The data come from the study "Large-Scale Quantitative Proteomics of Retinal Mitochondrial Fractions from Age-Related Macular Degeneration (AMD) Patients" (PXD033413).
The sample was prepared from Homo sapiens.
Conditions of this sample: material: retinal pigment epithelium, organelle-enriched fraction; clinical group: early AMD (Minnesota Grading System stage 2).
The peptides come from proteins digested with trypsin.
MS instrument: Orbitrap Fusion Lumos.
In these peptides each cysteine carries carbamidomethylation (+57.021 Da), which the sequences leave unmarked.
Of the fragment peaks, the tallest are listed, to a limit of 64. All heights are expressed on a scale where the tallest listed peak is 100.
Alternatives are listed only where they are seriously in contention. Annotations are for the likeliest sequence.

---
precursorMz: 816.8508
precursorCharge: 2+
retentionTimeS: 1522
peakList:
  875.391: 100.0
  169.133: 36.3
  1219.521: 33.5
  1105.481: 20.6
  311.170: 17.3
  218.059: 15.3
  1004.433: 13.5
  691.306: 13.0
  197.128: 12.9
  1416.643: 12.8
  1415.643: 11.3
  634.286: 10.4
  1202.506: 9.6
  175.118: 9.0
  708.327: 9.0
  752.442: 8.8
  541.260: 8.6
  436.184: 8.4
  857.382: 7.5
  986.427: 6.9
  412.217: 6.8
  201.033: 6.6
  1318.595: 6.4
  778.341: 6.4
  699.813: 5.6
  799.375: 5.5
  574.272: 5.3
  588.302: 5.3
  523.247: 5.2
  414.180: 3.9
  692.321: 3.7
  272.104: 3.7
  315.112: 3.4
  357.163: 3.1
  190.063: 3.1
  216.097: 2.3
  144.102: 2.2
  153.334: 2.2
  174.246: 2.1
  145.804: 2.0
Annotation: 169.133: internal PV-CO | 190.063: a2 | 197.128: internal PV | 216.097: internal NT | 218.059: b2 | 311.170: internal PVN | 315.112: b3 | 412.217: internal PVNT | 414.180: b4 | 436.184: y3 | 541.260: internal PVNTE | 634.286: y5 | 691.306: y6 | 699.813: y13-NH3 2+ | 708.327: y13 2+ | 778.341: y7 | 857.382: y8-H2O | 875.391: y8 | 986.427: y9-H2O | 1004.433: y9 | 1105.481: y10 | 1202.506: y11-NH3 | 1219.521: y11 | 1318.595: y12 | 1415.643: y13 | 1416.643: y13 M+1
Proposed peptide: GCPVNTEPSGPTCEK [high]
Mass error: -3.0 ppm | Intensity explained: 86% | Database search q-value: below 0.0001 | Protein match: Holocytochrome c-type synthase (HCCS, P53701) | Taxon: Homo sapiens | Measured neutral mass: 1631.687 Da